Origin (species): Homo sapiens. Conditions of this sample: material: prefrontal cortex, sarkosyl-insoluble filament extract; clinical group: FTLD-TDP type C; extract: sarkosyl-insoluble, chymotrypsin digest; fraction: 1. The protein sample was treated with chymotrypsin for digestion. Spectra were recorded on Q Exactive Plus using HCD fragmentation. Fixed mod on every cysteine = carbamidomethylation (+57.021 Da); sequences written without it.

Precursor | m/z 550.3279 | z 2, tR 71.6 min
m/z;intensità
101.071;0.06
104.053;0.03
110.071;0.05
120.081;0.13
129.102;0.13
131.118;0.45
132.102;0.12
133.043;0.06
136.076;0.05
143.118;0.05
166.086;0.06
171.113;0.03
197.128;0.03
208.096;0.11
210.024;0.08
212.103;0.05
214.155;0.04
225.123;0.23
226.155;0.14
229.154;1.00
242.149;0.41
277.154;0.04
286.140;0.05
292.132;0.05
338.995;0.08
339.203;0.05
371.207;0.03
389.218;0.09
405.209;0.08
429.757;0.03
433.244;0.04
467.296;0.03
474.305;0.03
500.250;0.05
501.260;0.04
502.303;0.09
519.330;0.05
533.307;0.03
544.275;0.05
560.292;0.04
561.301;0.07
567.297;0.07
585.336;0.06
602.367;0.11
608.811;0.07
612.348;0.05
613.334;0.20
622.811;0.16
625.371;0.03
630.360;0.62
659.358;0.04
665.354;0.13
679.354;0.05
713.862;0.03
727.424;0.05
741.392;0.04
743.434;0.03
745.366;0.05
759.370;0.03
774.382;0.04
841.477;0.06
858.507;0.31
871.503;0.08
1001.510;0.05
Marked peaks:
- y1, 132.102
- y2, 229.154
- y7, 858.507
- y7(2+), 429.757
- b2, 242.149
- b3, 339.203
- b4, 467.296
- b5, 630.360
- b7, 871.503
- y7-NH3, 841.477
- b2-NH3, 225.123
- b5-H2O, 612.348
- b5-NH3, 613.334
- a2, 214.155
- a5, 602.367
- internal-PK, 226.155
- internal-YL, 277.154
- internal-PKY, 389.218
- internal-YLQ, 405.209
- internal-PKYL, 502.303
- internal-KYLQ, 533.307
- imm. Q, 101.071
- imm. Y, 136.076
Interpretation: LQPKYLQPL (prob. 0.99)
Modifications: none; Chemical formula: C53H86N12O13; Bonds covered: 6 of 8; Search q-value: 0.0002; Source protein: Sodium/potassium-transporting ATPase subunit beta-1 (ATP1B1, P05026); Order taken from the database: L1-Q2, L6-Q7